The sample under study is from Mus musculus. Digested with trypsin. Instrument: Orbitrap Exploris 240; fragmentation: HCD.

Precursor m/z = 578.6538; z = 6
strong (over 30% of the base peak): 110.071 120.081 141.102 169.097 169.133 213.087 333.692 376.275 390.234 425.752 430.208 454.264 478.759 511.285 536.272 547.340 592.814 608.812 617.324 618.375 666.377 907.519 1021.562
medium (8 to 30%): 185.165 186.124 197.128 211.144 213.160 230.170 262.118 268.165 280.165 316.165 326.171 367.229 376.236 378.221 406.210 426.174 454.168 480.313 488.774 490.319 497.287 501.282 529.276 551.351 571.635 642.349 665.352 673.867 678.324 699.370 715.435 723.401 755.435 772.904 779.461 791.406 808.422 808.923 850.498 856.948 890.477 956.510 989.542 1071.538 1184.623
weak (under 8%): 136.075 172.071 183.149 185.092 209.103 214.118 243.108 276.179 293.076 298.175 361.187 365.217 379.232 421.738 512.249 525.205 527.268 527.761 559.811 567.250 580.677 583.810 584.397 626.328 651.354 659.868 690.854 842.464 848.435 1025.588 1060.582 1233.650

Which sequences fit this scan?
[+229.1629]-HIADLAGNPDLVLPVPAFNVIN[+0.9840]GGSHAGNK[+229.1629]
Reliability: 0.99

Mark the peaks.
ion	m/z
y1 +K[+229.1629]	376.28
y2 +N	490.32
y3 +G	547.34
y4 +A	618.38
y5 +H	755.44
y5++	378.22
y6 +S	842.46
y6++	421.74
y8 +GG	956.51
y8++	478.76
y9 +N[+0.9840]	1071.54
y9++	536.27
y10 +I	1184.62
y10++	592.81
y11++ +V	642.35
y12++ +N	699.37
y13++ +F	772.90
y14++ +A	808.42
y15++ +P	856.95
y15+++	571.64
b1 +[+229.1629]-H	367.23
b2 +I	480.31
b3 +A	551.35
b3++	276.18
b4 +D	666.38
b4++	333.69
b5 +L	779.46
b5++	390.23
b6 +A	850.50
b6++	425.75
b7 +G	907.52
b7++	454.26
b8 +N	1021.56
b8++	511.29
b9++ +P	559.81
b10 +D	1233.65
b10++	617.32
b11++ +L	673.87
b12++ +V	723.40
y9-H2O++	527.27
y9-NH3++	527.76
y10-H2O++	583.81
y12-NH3++	690.85
y15-NH3++	848.44
b10-NH3++	608.81
b11-NH3++	665.35
PA-CO internal	141.10
PA internal	169.10
PV-CO internal	169.13
GN internal	172.07
LP-CO internal	183.15
PD-CO internal	185.09
LV-CO internal	185.17
NV-CO internal	186.12
PV internal	197.13
HA internal	209.10
LP internal	211.14
PD internal	213.09
LV internal	213.16
NV internal	214.12
AGN internal	243.11
FN internal	262.12
VPA internal	268.17
PAF internal	316.17
PDL internal	326.17
FNV internal	361.19
PVPA internal	365.22
PAFN internal	430.21
PAFNV internal	529.28
PVPAFN internal	626.33
imm. H	110.07
imm. F	120.08
tag ion	230.17
y14++ 13C	808.92